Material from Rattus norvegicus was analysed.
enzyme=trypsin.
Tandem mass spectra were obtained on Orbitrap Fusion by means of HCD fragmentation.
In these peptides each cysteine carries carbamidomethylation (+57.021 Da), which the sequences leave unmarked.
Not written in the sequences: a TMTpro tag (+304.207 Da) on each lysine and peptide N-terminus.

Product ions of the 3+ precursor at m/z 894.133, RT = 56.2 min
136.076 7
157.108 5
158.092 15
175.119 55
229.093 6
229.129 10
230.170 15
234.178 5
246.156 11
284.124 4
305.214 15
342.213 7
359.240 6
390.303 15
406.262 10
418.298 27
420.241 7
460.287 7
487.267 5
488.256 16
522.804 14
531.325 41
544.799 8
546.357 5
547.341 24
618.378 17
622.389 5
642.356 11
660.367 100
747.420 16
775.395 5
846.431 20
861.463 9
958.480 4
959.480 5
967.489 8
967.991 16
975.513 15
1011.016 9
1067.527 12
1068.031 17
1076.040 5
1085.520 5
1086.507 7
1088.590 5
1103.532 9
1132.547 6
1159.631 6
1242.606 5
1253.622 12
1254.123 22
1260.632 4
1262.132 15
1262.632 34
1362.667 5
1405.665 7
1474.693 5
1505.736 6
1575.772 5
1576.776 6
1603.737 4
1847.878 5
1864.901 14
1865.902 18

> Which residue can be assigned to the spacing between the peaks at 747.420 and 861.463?
The observed gap, 114.043, agrees with the residue mass of asparagine (N), 114.043.

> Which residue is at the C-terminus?
Arginine (R).

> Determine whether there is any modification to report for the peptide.
No reportable modification.

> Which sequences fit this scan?
LEAENNLAVYRQEADEATLAR 0.99

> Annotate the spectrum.
175.12 [y1]; 246.16 [y2]; 359.24 [y3]; 460.29 [y4]; 531.33 [y5]; 660.37 [y6]; 775.40 [y7]; 846.43 [y8]; 1103.53 [y10]; 967.49 [y17 2+]; 1067.53 [y19 2+]; 418.30 [b1]; 547.34 [b2]; 618.38 [b3]; 747.42 [b4]; 861.46 [b5]; 975.51 [b6]; 1088.59 [b7]; 1159.63 [b8]; 1011.02 [b15 2+]; 157.11 [y1-H2O]; 158.09 [y1-NH3]; 229.13 [y2-NH3]; 342.21 [y3-NH3]; 642.36 [y6-H2O]; 1085.52 [y10-H2O]; 1086.51 [y10-NH3]; 1242.61 [y11-NH3]; 1405.67 [y12-NH3]; 1575.77 [y14-NH3]; 958.48 [b6-NH3]; 390.30 [a1]; 229.09 [int(NN)]; 136.08 [imm. Y]; 305.21 [intact tag]; 959.48 [b6-NH3 isotope]; 967.99 [y17 2+ isotope]; 1068.03 [y19 2+ isotope]; 1576.78 [y14-NH3 isotope]

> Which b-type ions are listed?
b1, b2, b3, b4, b5, b6, b7, b8 and b15.

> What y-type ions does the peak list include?
y1, y2, y3, y4, y5, y6, y7, y8, y10, y17 and y19.